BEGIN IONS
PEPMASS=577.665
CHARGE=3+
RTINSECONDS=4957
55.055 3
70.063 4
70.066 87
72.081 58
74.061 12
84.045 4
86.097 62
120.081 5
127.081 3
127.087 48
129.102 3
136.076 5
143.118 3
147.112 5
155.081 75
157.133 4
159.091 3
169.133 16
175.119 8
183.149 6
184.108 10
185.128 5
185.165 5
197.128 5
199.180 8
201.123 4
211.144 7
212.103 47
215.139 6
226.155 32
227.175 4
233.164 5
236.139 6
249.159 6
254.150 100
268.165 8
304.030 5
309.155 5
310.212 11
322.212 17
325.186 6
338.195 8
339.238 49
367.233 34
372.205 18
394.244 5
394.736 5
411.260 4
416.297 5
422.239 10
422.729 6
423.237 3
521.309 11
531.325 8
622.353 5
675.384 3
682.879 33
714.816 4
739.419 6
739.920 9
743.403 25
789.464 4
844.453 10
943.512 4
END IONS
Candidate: GPVLPNPLVTPDDIKR, 0.99
Modifications: none | Formula: C78H131N21O23 | Theoretical neutral mass: 1729.9727 Da | Share of listed intensity explained: 86% | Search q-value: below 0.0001 | Protein: Uroporphyrinogen decarboxylase (CNAG_06799, J9VHZ0) | Species: Cryptococcus neoformans | Measured neutral mass: 1729.973 Da | Residues whose order the peaks leave open: G1-P2, P5-P7, P11-D12, I14-K15
Fragment matches: 254.150 b3 | 70.066 immonium P | 155.081 b2 | 86.097 immonium L/I | 72.081 immonium V | 339.238 a4 | 127.087 a2 | 212.103 int(PN) | 367.233 b4 | 682.879 y12(2+) | 226.155 a3 | 743.403 y6 | 372.205 y6(2+) | 169.133 int(PV-CO) | 74.061 immonium T | 310.212 int(PVL) | 521.309 int(PVLPN) | 184.108 int(PN-CO) | 844.453 y7 | 422.239 int(LPNP) | 739.920 y13(2+) 13C | 531.325 y4 | 175.119 y1 | 211.144 int(LP) | 183.149 int(LP-CO) | 739.419 y13(2+) | 422.729 y7(2+) | 325.186 int(LPN) | 236.139 b3-H2O | 622.353 int(PNPLVT) | 197.128 int(PV) | 416.297 y3 | 309.155 int(PNP) | 943.512 y8 | 411.260 int(PLVT) | 201.123 int(VT) | 675.384 b7

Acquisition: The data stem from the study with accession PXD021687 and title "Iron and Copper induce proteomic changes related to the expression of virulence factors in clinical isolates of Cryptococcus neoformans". Organism of origin: Cryptococcus neoformans VNI. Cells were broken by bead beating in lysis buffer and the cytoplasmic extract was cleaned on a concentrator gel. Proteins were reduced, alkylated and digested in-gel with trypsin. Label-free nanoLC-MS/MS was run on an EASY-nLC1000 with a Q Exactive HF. Sample conditions: strain: clinical isolate 2807 (VNI); material: cytoplasmic protein extract of yeast cells; medium: minimal medium. Enzymatic digestion was performed using trypsin. Mass spectrometer: Q Exactive HF.